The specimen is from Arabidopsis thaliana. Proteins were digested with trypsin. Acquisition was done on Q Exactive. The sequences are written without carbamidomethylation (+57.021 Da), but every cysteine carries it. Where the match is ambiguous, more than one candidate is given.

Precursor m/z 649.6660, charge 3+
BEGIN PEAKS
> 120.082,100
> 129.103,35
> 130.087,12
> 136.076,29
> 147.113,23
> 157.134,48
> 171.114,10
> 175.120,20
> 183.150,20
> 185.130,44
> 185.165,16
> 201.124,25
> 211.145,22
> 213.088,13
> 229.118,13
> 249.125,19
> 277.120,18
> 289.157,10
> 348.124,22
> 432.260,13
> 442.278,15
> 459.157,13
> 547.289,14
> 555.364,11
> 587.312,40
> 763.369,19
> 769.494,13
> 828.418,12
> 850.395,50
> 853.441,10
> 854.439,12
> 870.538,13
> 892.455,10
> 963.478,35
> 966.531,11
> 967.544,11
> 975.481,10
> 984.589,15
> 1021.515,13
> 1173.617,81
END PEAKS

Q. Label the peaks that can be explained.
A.
y1 +K 147.113
y3 +RE 432.260
y4 +D 547.289
y6 +TD 763.369
y7 +S 850.395
y8 +I 963.478
y10 +PI 1173.617
y10 2+ 587.312
b2 +LA 185.130
y1-H2O 129.103
y1-NH3 130.087
a2 157.134
internal LP-CO 183.150
internal IS 201.124
internal LP 211.145
internal DL 229.118
internal TMD 348.124

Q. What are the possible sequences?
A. LAETMDLPIISTDDREK
Confidence in the match: high, 99%

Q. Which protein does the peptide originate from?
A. Importin N-terminal domain-containing protein (AXX17_At3g08530, A0A178VBV4), residues 558 to 574; number of other genes with the same peptide: 9.

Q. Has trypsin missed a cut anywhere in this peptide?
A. 1, C-terminal to R15.